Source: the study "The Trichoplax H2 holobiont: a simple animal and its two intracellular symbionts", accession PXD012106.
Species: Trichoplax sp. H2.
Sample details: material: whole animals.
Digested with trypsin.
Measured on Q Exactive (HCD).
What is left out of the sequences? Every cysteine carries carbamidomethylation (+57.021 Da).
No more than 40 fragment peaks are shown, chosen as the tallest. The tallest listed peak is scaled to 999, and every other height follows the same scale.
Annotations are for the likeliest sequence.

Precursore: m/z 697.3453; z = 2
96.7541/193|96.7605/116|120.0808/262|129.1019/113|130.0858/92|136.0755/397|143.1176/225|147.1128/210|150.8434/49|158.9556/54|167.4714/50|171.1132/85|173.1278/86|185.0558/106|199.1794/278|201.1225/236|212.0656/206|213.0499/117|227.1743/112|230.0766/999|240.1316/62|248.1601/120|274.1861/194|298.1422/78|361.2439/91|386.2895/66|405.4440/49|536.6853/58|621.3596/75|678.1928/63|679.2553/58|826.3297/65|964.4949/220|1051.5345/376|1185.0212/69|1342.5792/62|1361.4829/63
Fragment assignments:
  147.11 y1 +K
  248.16 y2 +T
  361.24 y3 +L
  621.36 y5 +M[Oxidation]L
  964.49 y8 +DDI
  1051.53 y9 +S
  230.08 b2 +DN
  129.10 y1-H2O
  130.09 y1-NH3
  212.07 b2-H2O
  213.05 b2-NH3
  173.13 internal LS-CO
  199.18 internal LL-CO
  201.12 internal LS
  227.17 internal LL
Top candidate: DNLSDDIM[Oxidation]LLTK
Probability: 0.99
Error: -3.3 ppm; Matched intensity: 58%; Source protein: Dyp-type peroxidase (TRIADDRAFT_20245, B3RLX2); Position in protein: 268-279; Stretches of unproven order: D1-N2, D5-I7, M8-L9